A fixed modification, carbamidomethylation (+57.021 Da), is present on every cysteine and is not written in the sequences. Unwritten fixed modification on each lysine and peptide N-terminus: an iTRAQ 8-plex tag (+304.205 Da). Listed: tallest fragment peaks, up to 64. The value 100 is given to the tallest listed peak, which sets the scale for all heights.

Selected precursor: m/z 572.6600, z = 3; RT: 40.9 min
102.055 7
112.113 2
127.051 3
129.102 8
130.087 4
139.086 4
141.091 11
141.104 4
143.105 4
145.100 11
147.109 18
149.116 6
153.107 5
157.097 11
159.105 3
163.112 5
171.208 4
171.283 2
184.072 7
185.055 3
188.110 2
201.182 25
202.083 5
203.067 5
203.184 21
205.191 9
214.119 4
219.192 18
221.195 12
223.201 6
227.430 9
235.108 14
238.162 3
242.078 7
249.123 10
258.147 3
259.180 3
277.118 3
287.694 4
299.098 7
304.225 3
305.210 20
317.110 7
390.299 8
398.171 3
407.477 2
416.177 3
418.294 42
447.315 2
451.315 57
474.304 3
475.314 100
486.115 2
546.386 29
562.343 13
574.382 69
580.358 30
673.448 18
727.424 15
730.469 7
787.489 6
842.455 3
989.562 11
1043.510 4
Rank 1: IGVVGGSDFEK
Certainty: 99%
Mods: only the fixed ones | Precursor mass error: -7.8 ppm | Matched intensity: 66% | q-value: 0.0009 | Precursor neutral mass: 1714.958 Da
Interpreted peaks:
451.315: y1 +K
580.358: y2 +E
727.424: y3 +F
842.455: y4 +D
1043.510: y7 +GGS
418.294: b1 +I
475.314: b2 +G
574.382: b3 +V
673.448: b4 +V
730.469: b5 +G
787.489: b6 +G
989.562: b8 +SD
562.343: y2-H2O
390.299: a1
447.315: a2
546.386: a3
129.102: int(GV-CO)
157.097: int(GV)
185.055: int(SD-H2O)
203.067: int(SD)
214.119: int(VGG)
249.123: int(FE-CO)
277.118: int(FE)
317.110: int(GGSD)
102.055: imm(E)
305.210: whole tag

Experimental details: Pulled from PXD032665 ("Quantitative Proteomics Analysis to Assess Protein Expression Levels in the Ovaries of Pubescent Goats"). Sample organism: Capra hircus. The sample: strain: Anhui white goat; material: ovary; itraq mix: prepubertal and pubertal ovaries. The protease here was trypsin. What were the spectra measured on? Q Exactive HF.